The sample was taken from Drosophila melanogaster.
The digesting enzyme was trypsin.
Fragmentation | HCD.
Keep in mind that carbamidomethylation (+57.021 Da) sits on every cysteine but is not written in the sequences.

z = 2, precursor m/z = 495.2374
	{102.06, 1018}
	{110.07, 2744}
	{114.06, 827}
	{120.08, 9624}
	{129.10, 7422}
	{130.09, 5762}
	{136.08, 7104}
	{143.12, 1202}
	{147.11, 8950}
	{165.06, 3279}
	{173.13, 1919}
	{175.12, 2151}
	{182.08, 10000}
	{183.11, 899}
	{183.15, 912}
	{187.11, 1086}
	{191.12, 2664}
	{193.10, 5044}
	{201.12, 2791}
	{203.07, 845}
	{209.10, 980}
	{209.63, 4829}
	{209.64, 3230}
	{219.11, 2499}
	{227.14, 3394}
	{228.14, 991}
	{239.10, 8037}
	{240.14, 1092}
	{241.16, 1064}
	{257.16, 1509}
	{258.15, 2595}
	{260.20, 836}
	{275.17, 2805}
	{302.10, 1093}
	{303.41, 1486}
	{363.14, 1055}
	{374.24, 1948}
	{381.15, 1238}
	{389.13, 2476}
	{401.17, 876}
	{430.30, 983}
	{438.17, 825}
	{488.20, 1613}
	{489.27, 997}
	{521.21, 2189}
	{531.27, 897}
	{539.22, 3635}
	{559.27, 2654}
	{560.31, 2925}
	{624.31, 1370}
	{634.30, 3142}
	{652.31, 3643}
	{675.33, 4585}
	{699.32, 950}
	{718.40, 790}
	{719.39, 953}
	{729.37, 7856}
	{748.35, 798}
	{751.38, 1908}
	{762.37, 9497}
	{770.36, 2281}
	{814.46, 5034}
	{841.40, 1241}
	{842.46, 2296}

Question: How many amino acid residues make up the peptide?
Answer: It has 9 residues.

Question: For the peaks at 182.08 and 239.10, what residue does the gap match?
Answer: It works out to 57.02, which fits glycine (G) (residue mass 57.02).

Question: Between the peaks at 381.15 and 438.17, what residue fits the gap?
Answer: A gap of 57.02 fits glycine (G), residue mass 57.02.

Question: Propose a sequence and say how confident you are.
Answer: NEHGTIVGY
Certainty: very high

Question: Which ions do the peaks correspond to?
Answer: y1 182.08 | y2 239.10 | b3 381.15 | b4 438.17 | b5 539.22 | b6 652.31 | b7 751.38 | b3-H2O 363.14 | b5-H2O 521.21 | b6-H2O 634.30 | a6 624.31 | imm E 102.06 | imm H 110.07 | imm Y 136.08

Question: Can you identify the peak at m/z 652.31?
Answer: The peak at m/z 652.31 comes from b6, that is, the first 6 residues (NEHGTI), charge 1+.

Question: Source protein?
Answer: Glutamate dehydrogenase, mitochondrial (Gdh, P54385), residues 344 to 352.

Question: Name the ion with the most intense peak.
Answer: It is y1 at m/z 182.08: the last residue (Y), charge 1+.

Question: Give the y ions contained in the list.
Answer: y1 and y2.